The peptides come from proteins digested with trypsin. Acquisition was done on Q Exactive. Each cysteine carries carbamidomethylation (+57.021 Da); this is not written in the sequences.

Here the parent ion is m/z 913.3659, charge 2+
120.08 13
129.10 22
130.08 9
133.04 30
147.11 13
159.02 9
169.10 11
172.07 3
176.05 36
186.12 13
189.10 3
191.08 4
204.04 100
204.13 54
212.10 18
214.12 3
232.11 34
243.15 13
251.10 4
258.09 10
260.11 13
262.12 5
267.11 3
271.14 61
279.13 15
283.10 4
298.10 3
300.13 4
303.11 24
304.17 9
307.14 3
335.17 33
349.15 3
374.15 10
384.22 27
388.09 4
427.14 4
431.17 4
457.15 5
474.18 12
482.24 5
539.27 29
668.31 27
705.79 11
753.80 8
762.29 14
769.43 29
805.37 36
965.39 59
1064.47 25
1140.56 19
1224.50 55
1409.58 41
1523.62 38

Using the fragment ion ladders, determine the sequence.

For the precursor at m/z 913.3659 in charge state 2+, the neutral mass is 1824.717 Da.

We read the y series from the C-terminus, starting from water plus a proton (19.018):
y1 147.11: +128.09 = K
y2 204.13: +57.02 = G
y3 335.17: +131.04 = M
y4 482.24: +147.07 = F
y5 539.27: +57.03 = G
y6 668.31: +129.04 = E
y7 805.37: +137.06 = H
y8 965.39: +160.02 = C(+57.02)
y9 1064.47: +99.08 = V
y10 1224.50: +160.03 = C(+57.02)
y12 1409.58: +185.08 = a gap that fits A + N, or G + Q (order open)
y13 1523.62: +114.04 = N
From the last y ion to the intact peptide (MH+): 302.10 = a gap that this step does not resolve

In the b series, reading runs from the N-terminus and begins at a proton (1.007):
b1 204.04: +203.03 = C(+57.02) with the terminal +43.01
b2 303.11: +99.07 = V
b4 474.18: +171.07 = a gap that fits G + N (order open)

Given the precursor mass, the b ion at 474.18 and the y ion at 1409.58 break bonds that are 57.03 apart: G
Given the precursor mass, the b ion at 474.18 and the y ion at 1224.50 break bonds that are 128.05 apart: Q

Match: (+43.01)-CVNGQCVCHEGFMGK, calculated mass 1824.716 Da.

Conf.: 0.90
Peak labels: 147.11 is y1 | 204.13 is y2 | 335.17 is y3 | 482.24 is y4 | 539.27 is y5 | 668.31 is y6 | 805.37 is y7 | 965.39 is y8 | 1064.47 is y9 | 1224.50 is y10 | 1409.58 is y12 | 1523.62 is y13 | 204.04 is b1 | 303.11 is b2 | 474.18 is b4 | 129.10 is y1-18 | 130.08 is y1-17 | 186.12 is y2-18 | 753.80 is y13-17^2+ | 457.15 is b4-17 | 176.05 is a1 | 172.07 is internal NG | 214.12 is internal VN | 232.11 is internal CV-28 | 260.11 is internal CV | 267.11 is internal HE | 271.14 is internal VNG | 298.10 is internal CH | 300.13 is internal NGQ | 427.14 is internal CHE | 120.08 is imm(F) | 133.04 is imm(C(cam))